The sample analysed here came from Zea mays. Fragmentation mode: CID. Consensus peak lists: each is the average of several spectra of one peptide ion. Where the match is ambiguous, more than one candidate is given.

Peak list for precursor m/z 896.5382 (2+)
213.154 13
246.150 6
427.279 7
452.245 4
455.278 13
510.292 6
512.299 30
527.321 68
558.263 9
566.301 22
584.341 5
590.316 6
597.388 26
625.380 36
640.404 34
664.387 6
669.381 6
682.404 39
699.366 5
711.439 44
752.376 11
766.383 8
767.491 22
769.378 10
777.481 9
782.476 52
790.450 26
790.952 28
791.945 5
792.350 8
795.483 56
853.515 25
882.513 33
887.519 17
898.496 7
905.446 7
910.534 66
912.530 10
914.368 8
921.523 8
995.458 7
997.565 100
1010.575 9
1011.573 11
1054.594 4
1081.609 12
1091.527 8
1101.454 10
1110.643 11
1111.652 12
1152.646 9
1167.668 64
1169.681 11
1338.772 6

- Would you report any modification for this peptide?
  No, none to report.

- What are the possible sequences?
    LVLEGLGLSGAAALPALAR	99%

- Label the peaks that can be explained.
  [(246.150, "y2"), (527.321, "y5"), (640.404, "y6"), (711.439, "y7"), (782.476, "y8"), (853.515, "y9"), (910.534, "y10"), (997.565, "y11"), (1110.643, "y12"), (1167.668, "y13"), (584.341, "y13^2+"), (669.381, "y15^2+"), (790.450, "y17^2+"), (213.154, "b2"), (455.278, "b4"), (512.299, "b5"), (625.380, "b6"), (682.404, "b7"), (795.483, "b8"), (882.513, "b9"), (1010.575, "b11"), (1081.609, "b12"), (1152.646, "b13"), (510.292, "y5-17"), (664.387, "b7-18"), (777.481, "b8-18"), (921.523, "b10-18"), (427.279, "a4"), (597.388, "a6"), (767.491, "a8"), (887.519, "precursor-18^2+"), (790.952, "y17^2+ M+1"), (1011.573, "b11 M+1"), (1111.652, "y12 M+1")]

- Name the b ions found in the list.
  b2, b4, b5, b6, b7, b8, b9, b11, b12 and b13.

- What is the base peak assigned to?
  The peak at m/z 997.565 is the ion y11, which here means the last 11 residues (SGAAALPALAR), charge 1+.

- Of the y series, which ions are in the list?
  y2, y5, y6, y7, y8, y9, y10, y11, y12, y13, y15 and y17.